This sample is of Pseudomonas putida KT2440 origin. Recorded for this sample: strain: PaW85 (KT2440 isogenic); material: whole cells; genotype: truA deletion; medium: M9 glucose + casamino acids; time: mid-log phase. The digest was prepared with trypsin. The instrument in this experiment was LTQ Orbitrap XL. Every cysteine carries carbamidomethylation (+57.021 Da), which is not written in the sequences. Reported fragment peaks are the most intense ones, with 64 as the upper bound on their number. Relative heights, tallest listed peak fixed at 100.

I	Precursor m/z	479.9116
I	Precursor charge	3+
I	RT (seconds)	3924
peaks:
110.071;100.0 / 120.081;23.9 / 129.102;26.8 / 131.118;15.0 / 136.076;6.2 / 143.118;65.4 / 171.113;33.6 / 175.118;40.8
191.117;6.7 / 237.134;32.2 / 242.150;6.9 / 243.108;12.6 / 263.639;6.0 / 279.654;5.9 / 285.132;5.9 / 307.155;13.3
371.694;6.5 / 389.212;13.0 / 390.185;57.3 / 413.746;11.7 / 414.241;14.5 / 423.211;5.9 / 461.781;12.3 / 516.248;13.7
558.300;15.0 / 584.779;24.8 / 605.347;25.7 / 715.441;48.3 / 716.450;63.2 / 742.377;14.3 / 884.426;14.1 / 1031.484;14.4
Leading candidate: AVVHFAAESHVDR (firm)
Modified residues: none | Explained intensity: 61% | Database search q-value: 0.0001 | Protein match: dTDP-glucose 4,6-dehydratase (rffG, Q88LZ1) | Taxon: Pseudomonas putida | Neutral mass: 1436.713 Da | Order taken from the database: A1-V2, A6-E8, V11-D12
Peaks accounted for: 175.118 y1, 389.212 y3, 263.639 y4^2, 307.155 y5^2, 884.426 y8, 1031.484 y9, 516.248 y9^2, 584.779 y10^2, 390.185 y10^3, 423.211 y11^3, 171.113 b2, 143.118 a2, 237.134 int(VH), 285.132 int(HF), 110.071 imm(H), 120.081 imm(F)